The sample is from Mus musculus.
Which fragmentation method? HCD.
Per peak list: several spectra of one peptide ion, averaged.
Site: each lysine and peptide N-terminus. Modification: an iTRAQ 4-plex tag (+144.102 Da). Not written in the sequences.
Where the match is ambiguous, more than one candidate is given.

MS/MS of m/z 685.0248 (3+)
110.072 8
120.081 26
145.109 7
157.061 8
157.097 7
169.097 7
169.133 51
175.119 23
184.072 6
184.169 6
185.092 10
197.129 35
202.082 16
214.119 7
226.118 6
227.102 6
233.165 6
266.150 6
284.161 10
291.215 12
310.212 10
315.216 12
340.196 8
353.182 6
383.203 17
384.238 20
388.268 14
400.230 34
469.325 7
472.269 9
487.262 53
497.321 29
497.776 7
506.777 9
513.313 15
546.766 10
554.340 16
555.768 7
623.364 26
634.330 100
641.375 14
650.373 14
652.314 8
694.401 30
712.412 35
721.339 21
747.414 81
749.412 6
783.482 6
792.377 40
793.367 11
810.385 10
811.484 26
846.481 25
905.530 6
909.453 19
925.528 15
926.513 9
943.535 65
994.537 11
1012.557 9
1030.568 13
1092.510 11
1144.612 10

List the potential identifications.
1. GLS(ph)LGSAVNSPVLFSPAGR | 99%

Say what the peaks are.
120.081: F immonium
145.109: whole tag
157.097: internal SP-CO
169.097: internal PA
169.133: internal PV-CO
175.119: y1
184.072: internal NS-H2O
185.092: internal SP
197.129: internal PV
202.082: internal NS
214.119: internal VN
226.118: internal PAG
266.150: internal SPV-H2O
284.161: internal SPV
310.212: internal PVL
315.216: b2
383.203: y4-NH3
384.238: b3-H3PO4
400.230: y4
472.269: y9++
487.262: y5
497.321: b4-H3PO4
506.777: y10-H2O++
554.340: b5-H3PO4
634.330: y6
641.375: b6-H3PO4
652.314: b5
712.412: b7-H3PO4
721.339: b6-H2O
747.414: y7
792.377: b7-H2O
810.385: b7
811.484: b8-H3PO4
846.481: y8
909.453: b8
925.528: b9-H3PO4
926.513: y9-NH3
943.535: y9
1012.557: b10-H3PO4
1030.568: y10
1092.510: b10-H2O
1144.612: y11